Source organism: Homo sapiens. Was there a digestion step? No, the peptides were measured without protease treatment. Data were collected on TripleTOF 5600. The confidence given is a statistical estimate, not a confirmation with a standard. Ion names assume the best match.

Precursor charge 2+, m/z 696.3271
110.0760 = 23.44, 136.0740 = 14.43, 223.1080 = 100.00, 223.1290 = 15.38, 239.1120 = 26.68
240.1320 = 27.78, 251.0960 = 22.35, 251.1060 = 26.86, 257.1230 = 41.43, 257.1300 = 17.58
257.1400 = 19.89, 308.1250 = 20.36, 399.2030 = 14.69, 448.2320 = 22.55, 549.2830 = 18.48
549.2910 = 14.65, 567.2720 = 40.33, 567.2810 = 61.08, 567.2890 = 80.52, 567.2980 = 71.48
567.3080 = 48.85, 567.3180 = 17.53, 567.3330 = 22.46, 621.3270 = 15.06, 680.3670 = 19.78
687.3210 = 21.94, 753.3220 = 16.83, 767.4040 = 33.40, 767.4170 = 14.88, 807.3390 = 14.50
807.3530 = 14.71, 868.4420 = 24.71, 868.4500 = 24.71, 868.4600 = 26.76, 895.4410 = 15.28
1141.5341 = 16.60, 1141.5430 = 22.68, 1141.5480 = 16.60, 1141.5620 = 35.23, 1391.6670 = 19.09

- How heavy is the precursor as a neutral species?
  It comes to 1390.640 Da, via (m/z − 1.00728) × 2.

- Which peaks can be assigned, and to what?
  y2 +HT 257.1230, y4 +AA 399.2030, y6 +PA 567.2890, y7 +I 680.3670, y8 +S 767.4040, y9 +T 868.4500, y12 +GSE 1141.5480, b2 +SY 251.1060, b3 +G 308.1250, y2-18 239.1120, y6-18 549.2830, b8-18 807.3530, a2 223.1080, precursor-18^2 687.3210, int PAA 240.1320, int PAAAH 448.2320, imm. Y 136.0740

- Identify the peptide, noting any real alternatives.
  #1 SYGSETSIPAAAHT	very strong

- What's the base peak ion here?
  The peak at m/z 223.1080 is the ion a2, which here means the first 2 residues (SY), charge 1+, minus CO.